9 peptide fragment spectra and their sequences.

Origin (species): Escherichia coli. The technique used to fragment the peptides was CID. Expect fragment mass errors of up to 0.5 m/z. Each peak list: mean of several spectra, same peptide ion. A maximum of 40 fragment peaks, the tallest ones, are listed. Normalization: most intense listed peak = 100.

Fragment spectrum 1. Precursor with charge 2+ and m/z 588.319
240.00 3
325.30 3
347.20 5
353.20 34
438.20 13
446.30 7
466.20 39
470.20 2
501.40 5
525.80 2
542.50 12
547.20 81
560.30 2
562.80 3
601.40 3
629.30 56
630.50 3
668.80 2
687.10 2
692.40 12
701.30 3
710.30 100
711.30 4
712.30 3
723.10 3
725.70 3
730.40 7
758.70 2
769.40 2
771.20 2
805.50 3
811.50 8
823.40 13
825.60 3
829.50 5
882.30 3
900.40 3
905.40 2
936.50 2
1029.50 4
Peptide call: Q(pyro)QLLYTVAEK
Assignment confidence: firm, 99%
Fragment assignments:
* 347.20 = y(3)+
* 446.30 = y(4)+
* 547.20 = y(5)+
* 710.30 = y(6)+
* 823.40 = y(7)+
* 936.50 = y(8)+
* 240.00 = b(2)+
* 353.20 = b(3)+
* 466.20 = b(4)+
* 629.30 = b(5)+
* 730.40 = b(6)+
* 829.50 = b(7)+
* 900.40 = b(8)+
* 1029.50 = b(9)+
* 692.40 = y(6)-H2O+
* 805.50 = y(7)-H2O+
* 811.50 = b(7)-H2O+
* 325.30 = a(3)+
* 438.20 = a(4)+
* 601.40 = a(5)+
* 711.30 = y(6)+ isotope

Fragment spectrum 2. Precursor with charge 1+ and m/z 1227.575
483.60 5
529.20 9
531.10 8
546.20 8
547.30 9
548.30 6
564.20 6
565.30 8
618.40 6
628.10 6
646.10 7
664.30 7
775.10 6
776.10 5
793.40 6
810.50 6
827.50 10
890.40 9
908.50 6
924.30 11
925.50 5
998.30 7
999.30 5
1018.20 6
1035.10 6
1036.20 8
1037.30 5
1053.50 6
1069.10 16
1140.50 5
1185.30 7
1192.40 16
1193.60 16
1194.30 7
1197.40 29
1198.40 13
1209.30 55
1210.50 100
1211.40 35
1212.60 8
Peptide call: SAAGNYVFNER
Assignment confidence: firm, 99%
Fragment assignments:
* 565.30 = y(4)+
* 827.50 = y(6)+
* 924.30 = b(9)+
* 547.30 = y(4)-H2O+
* 546.20 = b(6)-H2O+
* 1209.30 = p-H2O+
* 1210.50 = p-NH3+

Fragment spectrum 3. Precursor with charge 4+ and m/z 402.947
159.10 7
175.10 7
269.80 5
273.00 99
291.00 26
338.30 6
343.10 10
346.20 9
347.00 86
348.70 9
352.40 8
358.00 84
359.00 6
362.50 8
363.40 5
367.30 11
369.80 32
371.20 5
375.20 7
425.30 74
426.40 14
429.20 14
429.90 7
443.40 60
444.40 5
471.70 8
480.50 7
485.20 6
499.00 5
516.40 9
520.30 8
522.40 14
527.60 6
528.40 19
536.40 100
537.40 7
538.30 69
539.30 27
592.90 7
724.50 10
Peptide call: RHTDNNFWLSYR
Assignment confidence: firm, 99%
Fragment assignments:
* 175.10 = y(1)+
* 338.30 = y(2)+
* 425.30 = y(3)+
* 538.30 = y(4)+
* 269.80 = y(4)++
* 724.50 = y(5)+
* 369.80 = b(6)++
* 443.40 = b(7)++
* 536.40 = b(8)++
* 358.00 = b(8)+++
* 592.90 = b(9)++
* 520.30 = y(4)-H2O+
* 367.30 = a(3)+
* 159.10 = imm W
* 426.40 = y(3)+ isotope
* 539.30 = y(4)+ isotope

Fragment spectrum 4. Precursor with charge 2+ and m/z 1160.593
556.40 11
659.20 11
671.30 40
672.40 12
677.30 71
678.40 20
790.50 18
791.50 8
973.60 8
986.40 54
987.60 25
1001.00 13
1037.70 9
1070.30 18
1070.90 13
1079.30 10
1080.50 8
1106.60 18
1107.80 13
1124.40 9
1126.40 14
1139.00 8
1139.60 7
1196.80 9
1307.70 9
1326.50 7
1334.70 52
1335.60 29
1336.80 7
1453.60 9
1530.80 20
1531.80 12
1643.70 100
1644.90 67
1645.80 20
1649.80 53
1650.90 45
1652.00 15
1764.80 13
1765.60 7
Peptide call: TFAHVDPVKEPIPVIPTC(cam)HY
Assignment confidence: good, 90%
Fragment assignments:
* 677.30 = y(5)+
* 790.50 = y(6)+
* 986.40 = y(8)+
* 1196.80 = y(10)+
* 1453.60 = y(12)+
* 1649.80 = y(14)+
* 1764.80 = y(15)+
* 1001.00 = y(17)++
* 556.40 = b(5)+
* 671.30 = b(6)+
* 1124.40 = b(10)+
* 1334.70 = b(12)+
* 1530.80 = b(14)+
* 1643.70 = b(15)+
* 1070.30 = b(19)++
* 659.20 = y(5)-H2O+
* 1307.70 = y(11)-H2O+
* 1106.60 = b(10)-H2O+
* 672.40 = b(6)+ isotope
* 678.40 = y(5)+ isotope
* 791.50 = y(6)+ isotope
* 987.60 = y(8)+ isotope
* 1335.60 = b(12)+ isotope
* 1531.80 = b(14)+ isotope
* 1650.90 = y(14)+ isotope

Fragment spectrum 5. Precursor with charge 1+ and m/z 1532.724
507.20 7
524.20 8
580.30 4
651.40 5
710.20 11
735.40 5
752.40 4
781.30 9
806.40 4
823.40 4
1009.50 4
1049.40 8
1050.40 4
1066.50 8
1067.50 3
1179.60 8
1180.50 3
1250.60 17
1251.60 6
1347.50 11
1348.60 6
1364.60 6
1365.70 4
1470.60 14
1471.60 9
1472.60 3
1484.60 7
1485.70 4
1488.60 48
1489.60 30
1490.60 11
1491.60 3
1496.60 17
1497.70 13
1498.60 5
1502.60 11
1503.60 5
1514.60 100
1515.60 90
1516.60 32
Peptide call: Q(pyro)GNALGWATAGGSGFR
Assignment confidence: firm, 99%
Fragment assignments:
* 752.40 = y(8)+
* 823.40 = y(9)+
* 1009.50 = y(10)+
* 1066.50 = y(11)+
* 1179.60 = y(12)+
* 1250.60 = y(13)+
* 1364.60 = y(14)+
* 710.20 = b(7)+
* 781.30 = b(8)+
* 1049.40 = b(12)-H2O+
* 1514.60 = p-H2O+
* 1050.40 = b(12)-H2O+ isotope
* 1067.50 = y(11)+ isotope
* 1180.50 = y(12)+ isotope
* 1251.60 = y(13)+ isotope
* 1365.70 = y(14)+ isotope

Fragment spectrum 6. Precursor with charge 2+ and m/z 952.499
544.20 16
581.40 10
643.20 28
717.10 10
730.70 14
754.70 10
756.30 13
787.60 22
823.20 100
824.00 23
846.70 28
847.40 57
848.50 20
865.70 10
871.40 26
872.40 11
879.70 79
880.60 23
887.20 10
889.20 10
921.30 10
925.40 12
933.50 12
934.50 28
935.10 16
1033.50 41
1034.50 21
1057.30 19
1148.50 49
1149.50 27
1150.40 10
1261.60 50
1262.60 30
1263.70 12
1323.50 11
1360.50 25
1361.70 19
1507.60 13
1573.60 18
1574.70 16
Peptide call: PDALFVIDADHEHIAIK
Assignment confidence: firm, 99%
Fragment assignments:
* 581.40 = y(5)+
* 847.40 = y(7)+
* 1033.50 = y(9)+
* 1148.50 = y(10)+
* 1261.60 = y(11)+
* 1507.60 = y(13)+
* 544.20 = b(5)+
* 643.20 = b(6)+
* 756.30 = b(7)+
* 871.40 = b(8)+
* 1057.30 = b(10)+
* 1323.50 = b(12)+
* 1573.60 = b(14)+
* 823.20 = b(15)++
* 879.70 = b(16)++
* 848.50 = y(7)+ isotope
* 872.40 = b(8)+ isotope
* 1034.50 = y(9)+ isotope
* 1149.50 = y(10)+ isotope
* 1262.60 = y(11)+ isotope
* 1574.70 = b(14)+ isotope

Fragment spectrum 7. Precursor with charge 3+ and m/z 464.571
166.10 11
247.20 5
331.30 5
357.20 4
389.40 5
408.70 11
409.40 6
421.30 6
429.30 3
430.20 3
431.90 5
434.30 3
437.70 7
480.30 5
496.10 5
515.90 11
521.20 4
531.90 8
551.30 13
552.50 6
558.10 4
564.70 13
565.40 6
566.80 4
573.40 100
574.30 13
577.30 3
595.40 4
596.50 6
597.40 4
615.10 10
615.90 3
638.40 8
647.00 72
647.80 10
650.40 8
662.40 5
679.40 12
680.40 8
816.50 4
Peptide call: VM(ox)DTLHQAGYLK
Assignment confidence: firm, 99%
Fragment assignments:
* 480.30 = y(4)+
* 551.30 = y(5)+
* 679.40 = y(6)+
* 816.50 = y(7)+
* 408.70 = y(7)++
* 515.90 = y(9)++
* 573.40 = y(10)++
* 647.00 = y(11)++
* 247.20 = b(2)+
* 357.20 = b(6)++
* 421.30 = b(7)++
* 566.80 = b(10)++
* 564.70 = y(10)-H2O++ or y(10)-NH3++

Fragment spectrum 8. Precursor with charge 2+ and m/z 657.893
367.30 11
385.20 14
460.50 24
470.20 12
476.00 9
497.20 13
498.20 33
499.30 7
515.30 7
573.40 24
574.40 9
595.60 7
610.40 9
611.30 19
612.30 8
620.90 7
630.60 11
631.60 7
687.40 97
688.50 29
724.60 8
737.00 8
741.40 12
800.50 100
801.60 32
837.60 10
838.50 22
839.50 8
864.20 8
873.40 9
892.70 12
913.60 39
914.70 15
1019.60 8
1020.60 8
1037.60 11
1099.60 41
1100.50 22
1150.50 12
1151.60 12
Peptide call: QSWLLNLSLLK
Assignment confidence: firm, 99%
Fragment assignments:
* 573.40 = y(5)+
* 687.40 = y(6)+
* 800.50 = y(7)+
* 913.60 = y(8)+
* 1099.60 = y(9)+
* 515.30 = b(4)+
* 385.20 = b(3)-NH3+
* 497.20 = b(4)-H2O+
* 498.20 = b(4)-NH3+
* 610.40 = b(5)-H2O+
* 611.30 = b(5)-NH3+
* 838.50 = b(7)-NH3+
* 1037.60 = b(9)-H2O+
* 1151.60 = b(10)-NH3+
* 499.30 = b(4)-NH3+ isotope
* 574.40 = y(5)+ isotope
* 612.30 = b(5)-NH3+ isotope
* 688.50 = y(6)+ isotope
* 801.60 = y(7)+ isotope
* 839.50 = b(7)-NH3+ isotope
* 914.70 = y(8)+ isotope
* 1100.50 = y(9)+ isotope

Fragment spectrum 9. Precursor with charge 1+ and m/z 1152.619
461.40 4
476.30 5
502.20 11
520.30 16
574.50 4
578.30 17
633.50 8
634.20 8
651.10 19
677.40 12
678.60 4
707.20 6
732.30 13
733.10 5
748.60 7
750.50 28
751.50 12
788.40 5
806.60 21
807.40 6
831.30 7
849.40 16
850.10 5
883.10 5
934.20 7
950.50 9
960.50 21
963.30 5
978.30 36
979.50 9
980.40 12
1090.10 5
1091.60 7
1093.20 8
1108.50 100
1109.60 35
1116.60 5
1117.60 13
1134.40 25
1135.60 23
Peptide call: TAPHIMVVER
Assignment confidence: firm, 99%
Fragment assignments:
* 980.40 = y(8)+
* 520.30 = b(5)+
* 651.10 = b(6)+
* 750.50 = b(7)+
* 849.40 = b(8)+
* 978.30 = b(9)+
* 732.30 = b(7)-H2O+
* 960.50 = b(9)-H2O+
* 950.50 = a(9)+
* 502.20 = b(5)-H2O+ or y(4)+
* 1134.40 = p-H2O+
* 751.50 = b(7)+ isotope